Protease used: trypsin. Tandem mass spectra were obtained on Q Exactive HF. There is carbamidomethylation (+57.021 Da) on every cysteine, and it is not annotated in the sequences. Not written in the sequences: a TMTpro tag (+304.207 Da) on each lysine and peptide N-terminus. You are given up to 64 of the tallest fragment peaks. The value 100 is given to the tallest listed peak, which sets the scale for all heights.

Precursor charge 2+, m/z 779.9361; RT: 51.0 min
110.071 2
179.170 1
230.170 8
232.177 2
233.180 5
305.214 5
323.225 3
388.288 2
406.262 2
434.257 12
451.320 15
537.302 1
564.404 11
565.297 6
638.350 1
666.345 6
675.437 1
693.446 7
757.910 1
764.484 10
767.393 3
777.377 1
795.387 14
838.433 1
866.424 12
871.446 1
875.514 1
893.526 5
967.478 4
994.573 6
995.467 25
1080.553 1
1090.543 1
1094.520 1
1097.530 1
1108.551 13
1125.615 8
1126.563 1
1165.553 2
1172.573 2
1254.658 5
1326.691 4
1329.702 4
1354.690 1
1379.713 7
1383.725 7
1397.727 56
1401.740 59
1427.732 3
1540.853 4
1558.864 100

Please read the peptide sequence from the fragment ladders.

Precursor m/z = 779.9361, charge = 2+, neutral mass = 1557.858 Da.

y series (read from the C-terminus; start 19.018, water plus a proton):
y1 451.320: +432.302 = K(+304.21)
y2 564.404: +113.084 = L/I
y3 693.446: +129.042 = E
y4 764.484: +71.038 = A
y5 893.526: +129.042 = E
y6 994.573: +101.047 = T
y7 1125.615: +131.042 = M
Last y ion to MH+: 433.25 = E with the terminal +304.21

In the b series, reading runs from the N-terminus and begins at a proton (1.007):
b1 434.257: +433.250 = E with the terminal +304.21
b2 565.297: +131.040 = M
b3 666.345: +101.048 = T
b4 795.387: +129.042 = E
b5 866.424: +71.037 = A
b6 995.467: +129.043 = E
b7 1108.551: +113.084 = L/I
Step from the final b ion to the whole peptide (MH+ - H2O): 432.30 = K(+304.21)

The peptide comes out as EMTEAELK, calculated mass 1557.857 Da. Caveat: nothing in these steps tells L from I.

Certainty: 99%
Fragment ions: [(305.21, "whole tag"), (406.26, "a(1)"), (434.26, "b(1)"), (451.32, "y(1)"), (537.30, "a(2)"), (564.40, "y(2)"), (565.30, "b(2)"), (638.35, "a(3)"), (666.35, "b(3)"), (675.44, "y(3)-H2O"), (693.45, "y(3)"), (764.48, "y(4)"), (767.39, "a(4)"), (777.38, "b(4)-H2O"), (795.39, "b(4)"), (838.43, "a(5)"), (866.42, "b(5)"), (875.51, "y(5)-H2O"), (893.53, "y(5)"), (967.48, "a(6)"), (994.57, "y(6)"), (995.47, "b(6)"), (1080.55, "a(7)"), (1090.54, "b(7)-H2O"), (1108.55, "b(7)"), (1125.62, "y(7)"), (1558.86, "parent")]